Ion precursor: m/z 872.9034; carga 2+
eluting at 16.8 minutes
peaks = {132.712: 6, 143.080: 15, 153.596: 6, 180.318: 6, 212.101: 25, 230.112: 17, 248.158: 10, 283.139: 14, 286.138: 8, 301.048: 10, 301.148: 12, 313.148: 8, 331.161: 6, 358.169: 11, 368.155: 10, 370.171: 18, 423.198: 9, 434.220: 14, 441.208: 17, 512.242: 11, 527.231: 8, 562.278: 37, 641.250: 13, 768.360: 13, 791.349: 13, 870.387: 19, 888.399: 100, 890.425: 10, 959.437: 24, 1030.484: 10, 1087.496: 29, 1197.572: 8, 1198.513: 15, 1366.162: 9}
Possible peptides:
#1 AASATGAQGAAPGGN[Deamidated]GAGETK [98%]
PTMs: deamidation on N15
Chemical formula: C69H113N23O30
Calculated monoisotopic mass: 1743.8024 Da
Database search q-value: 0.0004
From protein: Chaperone protein DnaK (dnaK, A0A0K2GDF1)
Residues: 601-621
Precursor neutral mass: 1743.792 Da
What each peak is: b2 143.080, b3-H2O 212.101, b3 230.112, y2 248.158, b4-H2O 283.139, b4 301.148, ASAT internal 331.161, TGAQ internal 358.169, y4 434.220, b6-H2O 441.208, b7-H2O 512.242, y6 562.278, b10-H2O 768.360, y9 791.349, y10-H2O 870.387, y10 888.399, y11 959.437, y13 1087.496, y14-NH3 1198.513

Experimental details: The sample was sourced from Nitrospira moscoviensis. Recorded for this sample: run type: fraction series; strain: M-1; genome: NZ_CP011801.1; material: cells; medium: NOB mineral salts medium with nitrite; setting: membrane bioreactor, steady state; extract: soluble protein fraction, high pH reversed-phase fractionated; fraction: high pH fraction 1. The enzyme used for digestion was trypsin. Measurements were performed with Q Exactive as the instrument.